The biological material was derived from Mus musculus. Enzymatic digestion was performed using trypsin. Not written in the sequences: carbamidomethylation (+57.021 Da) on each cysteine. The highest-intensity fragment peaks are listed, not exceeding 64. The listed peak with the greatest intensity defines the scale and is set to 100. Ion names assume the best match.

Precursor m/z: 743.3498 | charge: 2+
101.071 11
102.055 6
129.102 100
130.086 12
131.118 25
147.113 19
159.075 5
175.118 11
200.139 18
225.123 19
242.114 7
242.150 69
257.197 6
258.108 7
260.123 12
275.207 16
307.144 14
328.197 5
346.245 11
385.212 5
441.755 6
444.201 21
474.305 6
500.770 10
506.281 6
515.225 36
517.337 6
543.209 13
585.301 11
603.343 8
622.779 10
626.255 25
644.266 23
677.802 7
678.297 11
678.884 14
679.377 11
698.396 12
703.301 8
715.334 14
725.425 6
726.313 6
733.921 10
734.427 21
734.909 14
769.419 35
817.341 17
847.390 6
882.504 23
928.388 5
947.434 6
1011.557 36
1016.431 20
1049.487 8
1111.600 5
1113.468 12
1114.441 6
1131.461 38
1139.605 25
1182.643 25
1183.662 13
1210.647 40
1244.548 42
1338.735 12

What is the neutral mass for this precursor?
The m/z less the proton mass (1.00728), all multiplied by 2, is 1484.685 Da.

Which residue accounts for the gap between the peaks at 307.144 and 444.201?
Gap of 137.057 observed, consistent with residue mass 137.059 for histidine (H).

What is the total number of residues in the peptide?
12 amino acid residues.

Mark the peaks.
immonium Q at 101.071, y1-H2O at 129.102, y1-NH3 at 130.086, y1 at 147.113, b2-NH3 at 225.123, b2 at 242.150, y2 at 307.144, y3 at 444.201, y10^2 at 622.779, y11-NH3^2 at 678.297, y5 at 703.301, y6 at 817.341, y8 at 1016.431, y9-NH3 at 1114.441, y9 at 1131.461, y10 at 1244.548

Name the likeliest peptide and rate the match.
1. LQIN(+0.98)AQNCVHCK (98%)

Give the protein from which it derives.
Electron transfer flavoprotein-ubiquinone oxidoreductase, mitochondrial (Etfdh, Q921G7), residues 578 to 589.